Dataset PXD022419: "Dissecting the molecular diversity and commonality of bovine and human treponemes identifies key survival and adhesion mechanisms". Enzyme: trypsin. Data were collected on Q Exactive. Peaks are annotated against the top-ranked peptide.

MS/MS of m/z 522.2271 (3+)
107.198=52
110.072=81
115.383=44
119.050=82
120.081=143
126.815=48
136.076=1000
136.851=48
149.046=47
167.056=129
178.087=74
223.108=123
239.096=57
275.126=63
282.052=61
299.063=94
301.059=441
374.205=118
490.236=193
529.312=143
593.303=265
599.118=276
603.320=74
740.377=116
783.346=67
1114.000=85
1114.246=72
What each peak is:
490.236 y(4)
603.320 y(5) +I
740.377 y(6) +H
223.108 a(2)
110.072 H immonium
136.076 Y immonium
Best candidate: YSDNSEEHINSNR (fairly confident)
Formula: C62H93N21O27; Explained intensity: 40%; Cleavages seen: 3 of 12; Source protein: Lipoprotein (TPE_1487, S5ZN13); Stretches of unproven order: Y1-E7, N10-R13